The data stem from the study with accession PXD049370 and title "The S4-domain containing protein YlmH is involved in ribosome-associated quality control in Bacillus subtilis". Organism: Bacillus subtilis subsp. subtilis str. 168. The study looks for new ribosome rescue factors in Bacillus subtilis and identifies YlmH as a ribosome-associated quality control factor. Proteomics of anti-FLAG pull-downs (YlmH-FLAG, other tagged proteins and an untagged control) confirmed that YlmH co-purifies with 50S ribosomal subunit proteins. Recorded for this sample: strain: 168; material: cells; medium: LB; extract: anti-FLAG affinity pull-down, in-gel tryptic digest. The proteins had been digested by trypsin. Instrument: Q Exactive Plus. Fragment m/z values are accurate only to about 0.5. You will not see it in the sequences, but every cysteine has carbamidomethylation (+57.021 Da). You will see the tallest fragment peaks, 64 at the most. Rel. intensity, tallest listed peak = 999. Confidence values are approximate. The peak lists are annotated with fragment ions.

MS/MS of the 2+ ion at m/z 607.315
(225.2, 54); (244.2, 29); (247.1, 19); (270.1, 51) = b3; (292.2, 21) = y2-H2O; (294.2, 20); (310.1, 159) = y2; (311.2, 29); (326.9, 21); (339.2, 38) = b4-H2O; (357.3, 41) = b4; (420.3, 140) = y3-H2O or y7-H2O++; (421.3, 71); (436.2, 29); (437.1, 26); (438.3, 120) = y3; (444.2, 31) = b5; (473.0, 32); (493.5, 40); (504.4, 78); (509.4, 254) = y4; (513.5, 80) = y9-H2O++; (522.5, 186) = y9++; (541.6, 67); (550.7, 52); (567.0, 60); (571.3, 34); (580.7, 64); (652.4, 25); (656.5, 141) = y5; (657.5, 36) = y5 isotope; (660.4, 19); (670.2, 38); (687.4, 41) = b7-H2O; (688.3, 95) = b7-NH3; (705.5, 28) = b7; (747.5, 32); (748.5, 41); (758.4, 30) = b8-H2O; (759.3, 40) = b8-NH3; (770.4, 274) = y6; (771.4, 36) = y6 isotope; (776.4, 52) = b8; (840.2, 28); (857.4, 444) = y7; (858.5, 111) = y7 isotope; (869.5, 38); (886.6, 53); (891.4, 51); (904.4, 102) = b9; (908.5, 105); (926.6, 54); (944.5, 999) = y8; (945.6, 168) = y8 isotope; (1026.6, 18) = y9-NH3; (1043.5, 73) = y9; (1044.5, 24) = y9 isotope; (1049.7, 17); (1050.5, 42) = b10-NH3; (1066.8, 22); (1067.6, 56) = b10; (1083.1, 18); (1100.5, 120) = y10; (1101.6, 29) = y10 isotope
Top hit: LGVSSNFAQYK
Reliability: 99%
Modified residues: none
Elemental formula: C55H84N14O17
Monoisotopic mass: 1212.6139 Da
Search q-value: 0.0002
From protein: Uncharacterized HTH-type transcriptional regulator YraN (yraN, O07906)
Protein's organism: Bacillus subtilis
Precursor neutral mass: 1212.615 Da